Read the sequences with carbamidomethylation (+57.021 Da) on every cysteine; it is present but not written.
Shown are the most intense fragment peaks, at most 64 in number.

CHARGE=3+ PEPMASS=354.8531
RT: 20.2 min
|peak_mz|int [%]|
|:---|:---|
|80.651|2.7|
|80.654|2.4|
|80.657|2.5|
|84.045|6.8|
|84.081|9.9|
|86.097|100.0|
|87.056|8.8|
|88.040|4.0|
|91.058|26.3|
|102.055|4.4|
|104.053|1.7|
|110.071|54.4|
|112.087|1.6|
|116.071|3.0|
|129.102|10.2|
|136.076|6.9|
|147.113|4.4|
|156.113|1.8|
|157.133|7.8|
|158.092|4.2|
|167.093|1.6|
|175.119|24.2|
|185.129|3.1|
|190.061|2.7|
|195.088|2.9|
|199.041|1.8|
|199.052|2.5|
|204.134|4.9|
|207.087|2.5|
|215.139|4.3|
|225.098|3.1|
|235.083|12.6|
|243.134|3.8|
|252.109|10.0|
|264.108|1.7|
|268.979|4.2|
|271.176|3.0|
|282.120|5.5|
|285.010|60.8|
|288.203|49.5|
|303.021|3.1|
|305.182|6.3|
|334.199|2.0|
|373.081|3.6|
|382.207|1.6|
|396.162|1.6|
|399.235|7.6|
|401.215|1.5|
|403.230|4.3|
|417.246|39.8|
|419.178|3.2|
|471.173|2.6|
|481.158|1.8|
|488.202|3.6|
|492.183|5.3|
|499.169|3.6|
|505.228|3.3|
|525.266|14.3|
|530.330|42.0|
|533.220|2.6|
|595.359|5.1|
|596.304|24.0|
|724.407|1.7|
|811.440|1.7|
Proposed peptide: NHSGHLELR [99%]
Molecular formula: C44H71N17O14; Precursor mass error: +0.8 ppm; Matched intensity: 63%; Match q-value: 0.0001; Protein's organism: Schistosoma mansoni; Precursor neutral mass: 1061.537 Da
Interpreted peaks:
86.097 → L/I immonium
110.071 → H immonium
288.203 → y2
530.330 → y4
417.246 → y3
175.119 → y1
235.083 → b2-NH3
252.109 → b2
87.056 → a1
399.235 → y3-H2O
84.045 → E-H2O immonium
282.120 → internal HSG
102.055 → E immonium
215.139 → internal LE-CO
158.092 → y1-NH3
243.134 → internal LE
505.228 → a5
419.178 → internal HSGH
225.098 → internal HS
271.176 → y2-NH3
195.088 → internal GH
533.220 → b5
207.087 → internal HS-H2O
334.199 → y5++
264.108 → internal HSG-H2O
811.440 → y7
724.407 → y6
167.093 → internal GH-CO
112.087 → R-NH3 immonium
396.162 → b4

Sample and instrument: The sample derives from Schistosoma mansoni. The sample was digested using trypsin.